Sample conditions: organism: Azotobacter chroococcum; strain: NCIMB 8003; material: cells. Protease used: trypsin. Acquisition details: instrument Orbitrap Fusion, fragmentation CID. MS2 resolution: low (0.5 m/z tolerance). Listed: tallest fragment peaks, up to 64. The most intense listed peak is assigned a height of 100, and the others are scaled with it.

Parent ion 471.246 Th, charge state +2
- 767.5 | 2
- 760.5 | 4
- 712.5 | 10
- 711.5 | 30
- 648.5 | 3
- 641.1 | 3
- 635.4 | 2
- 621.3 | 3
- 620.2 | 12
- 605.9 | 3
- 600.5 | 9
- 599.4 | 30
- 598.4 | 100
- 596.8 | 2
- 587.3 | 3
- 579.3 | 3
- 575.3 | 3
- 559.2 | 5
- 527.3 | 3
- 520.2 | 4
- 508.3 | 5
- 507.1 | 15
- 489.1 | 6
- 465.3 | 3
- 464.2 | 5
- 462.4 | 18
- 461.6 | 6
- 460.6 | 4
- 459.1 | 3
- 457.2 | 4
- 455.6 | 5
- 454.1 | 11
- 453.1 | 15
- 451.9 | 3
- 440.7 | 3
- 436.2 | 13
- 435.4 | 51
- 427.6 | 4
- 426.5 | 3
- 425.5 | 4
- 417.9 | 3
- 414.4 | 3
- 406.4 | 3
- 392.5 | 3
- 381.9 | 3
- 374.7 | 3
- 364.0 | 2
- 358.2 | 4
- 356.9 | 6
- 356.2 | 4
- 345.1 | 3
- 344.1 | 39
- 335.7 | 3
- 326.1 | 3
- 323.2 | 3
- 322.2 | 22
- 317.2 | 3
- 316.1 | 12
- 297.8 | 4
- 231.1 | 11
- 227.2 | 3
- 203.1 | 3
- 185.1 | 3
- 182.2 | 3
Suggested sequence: DDIYLFR
Posterior probability: 98%
Chemical formula: C44H64N10O13
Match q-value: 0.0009
Neutral mass: 940.477 Da
Assigned peaks:
598.4: y4
435.4: y3
344.1: b3
711.5: y5
599.4: y4 M+1
322.2: y2
462.4: precursor-H2O^2
507.1: b4
436.2: y3 M+1
620.2: b5
316.1: a3
231.1: b2
712.5: y5 M+1
508.3: b4 M+1
326.1: b3-H2O
621.3: b5 M+1
203.1: a2
767.5: b6